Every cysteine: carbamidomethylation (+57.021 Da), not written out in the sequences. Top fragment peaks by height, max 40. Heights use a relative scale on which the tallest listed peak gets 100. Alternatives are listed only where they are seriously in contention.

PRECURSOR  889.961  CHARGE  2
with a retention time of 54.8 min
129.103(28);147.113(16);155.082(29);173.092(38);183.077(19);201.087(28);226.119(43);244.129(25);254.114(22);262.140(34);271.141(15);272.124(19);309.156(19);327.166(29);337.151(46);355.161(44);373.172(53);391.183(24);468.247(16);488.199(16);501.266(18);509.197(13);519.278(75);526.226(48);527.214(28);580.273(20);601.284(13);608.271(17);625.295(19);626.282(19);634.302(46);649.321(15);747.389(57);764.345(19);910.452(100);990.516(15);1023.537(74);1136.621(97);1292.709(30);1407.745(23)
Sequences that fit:
1. EAATNGVLLYLDKEDK (confidence 99%)
PTMs: none
Formula: C78H127N19O28
Theoretical neutral mass: 1777.9098 Da
Matched intensity: 76%
Protein: Cerebellin-4 (CBLN4, Q9NTU7)
Protein positions: 159-174
Observed mass: 1777.907 Da
Residues the ladder does not order: E1-A2, G6-V7
Annotated peaks:
129.103(28) (y1-H2O+);147.113(16) (y1+);155.082(29) (unassigned);173.092(38) (a2+);183.077(19) (b2-H2O+);201.087(28) (b2+);226.119(43) (unassigned);244.129(25) (a3+);254.114(22) (b3-H2O+);262.140(34) (y2+);271.141(15) (internal-NGV);272.124(19) (b3+);309.156(19) (unassigned);327.166(29) (unassigned);337.151(46) (unassigned);355.161(44) (b4-H2O+);373.172(53) (b4+);391.183(24) (y3+);468.247(16) (unassigned);488.199(16) (internal-DKED);501.266(18) (y4-H2O+);509.197(13) (unassigned);519.278(75) (y4+);526.226(48) (b6-H2O+);527.214(28) (b6-NH3+);580.273(20) (unassigned);601.284(13) (unassigned);608.271(17) (unassigned);625.295(19) (b7-H2O+);626.282(19) (b7-NH3+);634.302(46) (y5+);649.321(15) (unassigned);747.389(57) (y6+);764.345(19) (unassigned);910.452(100) (y7+);990.516(15) (unassigned);1023.537(74) (y8+);1136.621(97) (y9+);1292.709(30) (y11+);1407.745(23) (unassigned)

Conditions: This one is from Homo sapiens. Enzyme used for proteolysis: trypsin. Fragmentation type: HCD.